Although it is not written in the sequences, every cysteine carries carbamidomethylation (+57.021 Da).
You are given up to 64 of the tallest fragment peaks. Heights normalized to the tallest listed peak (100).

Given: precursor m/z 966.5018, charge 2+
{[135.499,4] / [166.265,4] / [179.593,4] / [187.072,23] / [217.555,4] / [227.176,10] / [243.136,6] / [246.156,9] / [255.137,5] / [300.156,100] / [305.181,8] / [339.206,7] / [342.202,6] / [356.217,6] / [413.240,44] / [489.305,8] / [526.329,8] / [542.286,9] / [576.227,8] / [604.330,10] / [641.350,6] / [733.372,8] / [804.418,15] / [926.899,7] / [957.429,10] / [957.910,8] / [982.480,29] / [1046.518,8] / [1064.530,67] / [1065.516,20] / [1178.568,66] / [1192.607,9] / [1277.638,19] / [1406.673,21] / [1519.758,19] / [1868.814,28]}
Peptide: DALLIEVNPYAEDAITGK - 0.50; else DALLIEVNPYAEDALTGK - 0.50
Measured neutral mass: 1930.989 Da
Identified fragments (first sequence): 187.072 b2, 227.176 int. LL, 243.136 int. IE, 300.156 b3, 305.181 y3, 342.202 int. IEV, 356.217 int. LIE, 413.240 b4, 489.305 y5, 526.329 b5, 576.227 int. PYAED, 604.330 y6, 733.372 y7, 804.418 y8, 1046.518 y10-H2O, 1064.530 y10, 1178.568 y11, 1277.638 y12, 1406.673 y13, 1519.758 y14

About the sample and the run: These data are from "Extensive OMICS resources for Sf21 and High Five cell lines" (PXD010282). The study covers Spodoptera frugiperda and Trichoplusia ni. Recorded for this sample: strain: High Five; material: cells; extract: tryptic peptides, high pH reversed-phase prefractionated; method: MaxQuant Andromeda peak list, HCD FTMS. The digesting enzyme was trypsin. Peaks come from MaxQuant's processed lists, in which most multiply charged fragments are given as 1+.